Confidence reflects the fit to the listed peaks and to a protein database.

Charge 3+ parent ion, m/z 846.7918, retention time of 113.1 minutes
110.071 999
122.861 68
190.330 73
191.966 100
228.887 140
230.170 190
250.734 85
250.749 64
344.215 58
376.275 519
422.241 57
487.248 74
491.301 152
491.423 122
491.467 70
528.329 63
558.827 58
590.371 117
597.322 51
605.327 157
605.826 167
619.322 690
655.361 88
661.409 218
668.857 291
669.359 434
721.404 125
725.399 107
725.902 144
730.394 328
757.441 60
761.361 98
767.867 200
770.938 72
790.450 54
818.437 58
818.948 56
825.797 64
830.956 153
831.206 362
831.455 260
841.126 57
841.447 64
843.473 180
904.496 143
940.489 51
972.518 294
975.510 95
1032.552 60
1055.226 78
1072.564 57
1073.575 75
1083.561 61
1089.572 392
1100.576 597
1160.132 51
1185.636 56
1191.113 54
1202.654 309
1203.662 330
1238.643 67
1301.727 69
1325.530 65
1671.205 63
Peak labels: 376.275: y1 +K(tmt) | 491.301: y2 +D | 590.371: y3 +V | 661.409: y4 +A | 790.450: y5 +E | 904.496: y6 +N | 1032.552: y7 +Q | 1089.572: y8 +G | 1202.654: y9 +I | 1301.727: y10 +V | 344.215: b1 +(tmt)-N | 528.329: b3 +LA | 730.394: b5 +SD | 843.473: b6 +L | 972.518: b7 +E | 1100.576: b8 +Q | 619.322: b9++ +H | 668.857: b10++ +V | 725.399: b11++ +I | 1185.636: y9-NH3 | 1083.561: b8-NH3 | 110.071: imm(H) | 230.170: tag ion | 669.359: b10++ iso1 | 725.902: b11++ iso1 | 1203.662: y9 iso1
Best hit: (tmt)-NLASDLEQHVIGQNEAVDK(tmt)
Posterior probability: 99%
Other candidates: none close
Modifications: a TMT 6/10/11-plex tag on the N-terminus and a TMT 6/10/11-plex tag on K19; Chemical formula: C103[13C]8H182N28[15N]2O37; Calculated monoisotopic mass: 2537.3491 Da; Precursor mass error: +1.7 ppm; Measured neutral mass: 2537.354 Da

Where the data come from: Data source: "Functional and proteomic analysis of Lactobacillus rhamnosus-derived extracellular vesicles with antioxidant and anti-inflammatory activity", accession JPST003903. The sample was sourced from Lacticaseibacillus rhamnosus. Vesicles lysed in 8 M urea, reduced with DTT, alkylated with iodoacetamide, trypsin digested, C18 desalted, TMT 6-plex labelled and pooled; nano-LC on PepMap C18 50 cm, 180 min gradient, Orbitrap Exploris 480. Conditions of this sample: strain: BS-Pro-8 (KCTC 15876BP); material: bacterial vesicles (extracellular vesicles and cell-derived vesicles, pooled); method: TMT 6-plex, nano-LC C18, Orbitrap Exploris 480; tmt channels: extracellular vesicles and cell-derived vesicles. Protein digestion was performed with trypsin. MS/MS fragmentation: HCD.